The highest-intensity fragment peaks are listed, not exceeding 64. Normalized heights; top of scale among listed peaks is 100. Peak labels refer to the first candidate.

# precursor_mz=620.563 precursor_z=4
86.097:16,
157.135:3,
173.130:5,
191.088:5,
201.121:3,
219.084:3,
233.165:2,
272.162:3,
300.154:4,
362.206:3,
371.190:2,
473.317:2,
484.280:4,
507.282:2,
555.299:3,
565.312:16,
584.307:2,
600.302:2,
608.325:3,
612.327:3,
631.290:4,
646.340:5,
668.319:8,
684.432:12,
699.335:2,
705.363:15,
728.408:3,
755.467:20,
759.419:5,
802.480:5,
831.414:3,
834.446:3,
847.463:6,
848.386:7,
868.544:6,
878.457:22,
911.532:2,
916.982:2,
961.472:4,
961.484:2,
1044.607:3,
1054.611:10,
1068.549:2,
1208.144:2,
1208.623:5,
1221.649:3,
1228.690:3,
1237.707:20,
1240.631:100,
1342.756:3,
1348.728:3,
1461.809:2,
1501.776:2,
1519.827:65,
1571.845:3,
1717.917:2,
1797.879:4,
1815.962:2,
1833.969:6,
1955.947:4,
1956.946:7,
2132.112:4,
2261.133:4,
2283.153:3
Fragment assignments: 86.097 [immonium L/I] | 191.088 [a(2)] | 219.084 [b(2)] | 916.982 [y(15)^2+] | 1348.728 [y(11)] | 1461.809 [y(12)] | 1571.845 [y(13)-H2O] | 1815.962 [y(15)-NH3] | 2132.112 [y(18)] | 2261.133 [y(19)]
Assignment: M[Oxidation]AEDALNEQLEKAQAYIVDRR
Conf.: 0.90
Molecular formula: C104H171N31O37S; Calculated monoisotopic mass: 2478.2173 Da; Matched intensity: 9%; Observed mass: 2478.223 Da; Order not shown by the fragments: M1-A2, D4-L6, N7-Q9, E11-R21

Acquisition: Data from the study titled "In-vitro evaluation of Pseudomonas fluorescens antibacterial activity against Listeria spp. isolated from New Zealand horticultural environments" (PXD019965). Taxonomy: Pseudomonas fluorescens. The sample: material: cells; medium: BHI broth; time: 24 h growth; extract: whole-cell lysate, tryptic digest. Proteolytic enzyme: trypsin. Source instrument: TripleTOF 6600.